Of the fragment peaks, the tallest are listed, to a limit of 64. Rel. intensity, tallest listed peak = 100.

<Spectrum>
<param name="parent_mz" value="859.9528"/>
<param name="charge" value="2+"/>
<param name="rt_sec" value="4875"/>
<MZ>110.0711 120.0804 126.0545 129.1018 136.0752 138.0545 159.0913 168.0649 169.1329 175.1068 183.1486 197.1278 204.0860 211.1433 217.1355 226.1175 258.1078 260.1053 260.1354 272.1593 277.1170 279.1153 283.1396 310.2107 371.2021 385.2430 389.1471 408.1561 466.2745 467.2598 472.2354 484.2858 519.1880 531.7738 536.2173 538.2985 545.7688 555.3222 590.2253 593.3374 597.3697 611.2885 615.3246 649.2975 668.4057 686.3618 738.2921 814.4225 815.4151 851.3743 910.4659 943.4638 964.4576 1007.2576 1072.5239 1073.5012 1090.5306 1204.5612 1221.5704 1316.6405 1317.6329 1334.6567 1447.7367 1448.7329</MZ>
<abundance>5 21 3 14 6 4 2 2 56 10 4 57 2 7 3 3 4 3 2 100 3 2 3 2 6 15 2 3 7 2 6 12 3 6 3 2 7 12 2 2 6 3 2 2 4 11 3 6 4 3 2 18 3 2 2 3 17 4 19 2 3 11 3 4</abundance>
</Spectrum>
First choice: AGNKLAMQEFMILPVG
Confidence: very high
Modifications: none
Molecular formula: C77H127N19O21S2
Theoretical neutral mass: 1717.8895 Da
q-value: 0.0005
Order not shown by the fragments: A1-K4, V15-G16
Fragment annotation: 120.0804 (F immonium), 169.1329 (internal PV-CO), 175.1068 (y(2)), 183.1486 (internal LP-CO), 197.1278 (internal PV), 211.1433 (internal LP), 258.1078 (internal QE), 260.1053 (internal MQ), 272.1593 (y(3)), 277.1170 (internal EF), 279.1153 (internal FM), 310.2107 (internal LPV), 371.2021 (b(4)), 385.2430 (y(4)), 389.1471 (internal MQE), 408.1561 (internal EFM), 466.2745 (b(5)-H2O), 467.2598 (b(5)-NH3), 472.2354 (b(9)++), 484.2858 (b(5)), 536.2173 (internal MQEF), 538.2985 (b(6)-NH3), 545.7688 (b(10)++), 555.3222 (b(6)), 611.2885 (b(11)++), 686.3618 (b(7)), 814.4225 (b(8)), 943.4638 (b(9)), 1072.5239 (b(10)-H2O), 1073.5012 (b(10)-NH3), 1090.5306 (b(10)), 1221.5704 (b(11)), 1316.6405 (b(12)-H2O), 1317.6329 (b(12)-NH3), 1334.6567 (b(12)), 1447.7367 (b(13)), 1448.7329 (b(13) 13C)

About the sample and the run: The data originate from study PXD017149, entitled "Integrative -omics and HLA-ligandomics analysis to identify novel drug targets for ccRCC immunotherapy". The sample material stems from Homo sapiens. Sample conditions: material: tumor tissue; clinical group: clear cell renal cell carcinoma; extract: HLA class II peptides (Tü39 and L243 immunoprecipitation). The peptides were analyzed without enzymatic digestion. Fragmentation: HCD; instrument: LTQ Orbitrap.